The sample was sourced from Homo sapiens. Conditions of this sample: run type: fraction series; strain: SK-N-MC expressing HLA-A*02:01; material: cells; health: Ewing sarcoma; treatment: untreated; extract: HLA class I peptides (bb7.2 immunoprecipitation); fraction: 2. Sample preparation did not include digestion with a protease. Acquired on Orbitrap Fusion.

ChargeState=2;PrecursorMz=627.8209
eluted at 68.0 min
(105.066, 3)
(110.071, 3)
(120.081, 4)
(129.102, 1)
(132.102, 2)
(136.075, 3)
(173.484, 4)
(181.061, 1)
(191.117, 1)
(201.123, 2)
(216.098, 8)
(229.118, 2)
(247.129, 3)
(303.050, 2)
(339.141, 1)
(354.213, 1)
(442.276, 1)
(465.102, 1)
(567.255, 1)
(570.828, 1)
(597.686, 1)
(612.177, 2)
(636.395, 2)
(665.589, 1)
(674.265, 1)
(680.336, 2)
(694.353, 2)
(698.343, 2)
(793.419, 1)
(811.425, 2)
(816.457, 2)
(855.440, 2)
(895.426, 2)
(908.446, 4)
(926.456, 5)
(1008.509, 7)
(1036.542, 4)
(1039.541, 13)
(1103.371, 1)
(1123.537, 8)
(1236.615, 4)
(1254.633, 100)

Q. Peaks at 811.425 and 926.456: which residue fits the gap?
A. Observed 115.031, residue mass 115.027, matched to aspartate (D).

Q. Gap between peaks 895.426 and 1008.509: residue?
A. The match is leucine or isoleucine (L/I): gap 113.083, residue mass 113.084.

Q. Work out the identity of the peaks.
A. y1 = 132.10, y2 = 247.13, y7 = 698.34, y8 = 811.43, y9 = 926.46, y10 = 1039.54, b2 = 216.10, b6 = 694.35, b9 = 895.43, b10 = 1008.51, b11 = 1123.54, y2-H2O = 229.12, y7-H2O = 680.34, y8-H2O = 793.42, y9-H2O = 908.45, p = 1254.63, int HSGG = 339.14, H immonium = 110.07

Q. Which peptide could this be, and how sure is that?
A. SQLDIHSGGIDL (near certain, 99%)